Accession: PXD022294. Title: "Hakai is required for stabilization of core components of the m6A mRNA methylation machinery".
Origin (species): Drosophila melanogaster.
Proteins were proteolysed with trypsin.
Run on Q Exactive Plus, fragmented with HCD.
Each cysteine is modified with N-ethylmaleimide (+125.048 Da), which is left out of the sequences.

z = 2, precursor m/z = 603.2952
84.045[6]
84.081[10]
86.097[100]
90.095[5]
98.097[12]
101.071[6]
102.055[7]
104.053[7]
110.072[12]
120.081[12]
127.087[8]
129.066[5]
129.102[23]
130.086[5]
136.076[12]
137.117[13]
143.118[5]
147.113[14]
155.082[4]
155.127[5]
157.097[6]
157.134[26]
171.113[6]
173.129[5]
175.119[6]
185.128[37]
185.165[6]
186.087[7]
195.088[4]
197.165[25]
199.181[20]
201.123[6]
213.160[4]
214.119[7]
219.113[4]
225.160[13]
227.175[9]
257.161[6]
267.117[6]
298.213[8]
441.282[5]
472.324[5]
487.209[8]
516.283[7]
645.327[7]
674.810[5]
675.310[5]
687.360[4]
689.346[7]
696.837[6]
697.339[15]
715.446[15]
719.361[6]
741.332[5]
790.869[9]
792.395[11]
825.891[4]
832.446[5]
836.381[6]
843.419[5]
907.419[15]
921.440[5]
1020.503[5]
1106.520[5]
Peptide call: VGGAEFEALM(ox)R(+10), 0.90
Matched intensity: 38%
Bond coverage: 8 of 10
Measured neutral mass: 1204.576 Da
Order not shown by the fragments: A8-M10
Annotated peaks:
84.045[6] [immonium E-H2O]
84.081[10] [unknown]
86.097[100] [immonium L/I]
90.095[5] [unknown]
98.097[12] [unknown]
101.071[6] [unknown]
102.055[7] [immonium E]
104.053[7] [immonium M]
110.072[12] [unknown]
120.081[12] [immonium F]
127.087[8] [unknown]
129.066[5] [unknown]
129.102[23] [a2]
130.086[5] [unknown]
136.076[12] [unknown]
137.117[13] [unknown]
143.118[5] [unknown]
147.113[14] [unknown]
155.082[4] [unknown]
155.127[5] [unknown]
157.097[6] [b2]
157.134[26] [unknown]
171.113[6] [unknown]
173.129[5] [unknown]
175.119[6] [unknown]
185.128[37] [y1]
185.165[6] [unknown]
186.087[7] [internal GGA]
195.088[4] [unknown]
197.165[25] [unknown]
199.181[20] [unknown]
201.123[6] [unknown]
213.160[4] [unknown]
214.119[7] [b3]
219.113[4] [unknown]
225.160[13] [unknown]
227.175[9] [unknown]
257.161[6] [unknown]
267.117[6] [unknown]
298.213[8] [unknown]
441.282[5] [unknown]
472.324[5] [unknown]
487.209[8] [unknown]
516.283[7] [y4]
645.327[7] [y5]
674.810[5] [unknown]
675.310[5] [unknown]
687.360[4] [unknown]
689.346[7] [unknown]
696.837[6] [unknown]
697.339[15] [unknown]
715.446[15] [unknown]
719.361[6] [unknown]
741.332[5] [unknown]
790.869[9] [unknown]
792.395[11] [y6]
825.891[4] [unknown]
832.446[5] [unknown]
836.381[6] [unknown]
843.419[5] [unknown]
907.419[15] [unknown]
921.440[5] [y7]
1020.503[5] [unknown]
1106.520[5] [y10]